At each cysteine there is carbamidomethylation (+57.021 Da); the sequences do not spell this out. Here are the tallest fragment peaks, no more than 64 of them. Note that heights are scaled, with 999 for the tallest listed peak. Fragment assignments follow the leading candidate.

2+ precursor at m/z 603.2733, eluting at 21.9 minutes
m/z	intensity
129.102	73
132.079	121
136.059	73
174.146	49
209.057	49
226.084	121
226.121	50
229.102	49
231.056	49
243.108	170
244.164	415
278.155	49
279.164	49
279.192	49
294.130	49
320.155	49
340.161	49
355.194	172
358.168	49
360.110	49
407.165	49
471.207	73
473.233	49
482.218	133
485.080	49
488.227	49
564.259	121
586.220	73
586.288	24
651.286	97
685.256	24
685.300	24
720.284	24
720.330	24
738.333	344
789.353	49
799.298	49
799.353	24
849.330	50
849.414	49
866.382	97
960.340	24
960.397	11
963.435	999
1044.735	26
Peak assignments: 564.259 = y6; 651.286 = y7 +S; 738.333 = y8 +S; 866.382 = y9 +Q; 963.435 = y10 +P; 482.218 = y10++; 243.108 = b2 +NQ; 340.161 = b3 +P; 129.102 = y1-H2O; 226.084 = b2-NH3
Rank 1: NQPQSSGSSGEK, probability 90%
Mods: none
Formula: C46H76N16O22
Calculated mass: 1204.5320 Da
Error: +0.0 ppm
Matched intensity: 51%
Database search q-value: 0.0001
Order not fixed by the main ion series: N1-Q2, G7-K12

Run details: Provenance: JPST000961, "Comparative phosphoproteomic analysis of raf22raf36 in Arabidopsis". Taxonomy: Arabidopsis thaliana. The proteins underwent trypsin digestion. MS instrument: TripleTOF 5600.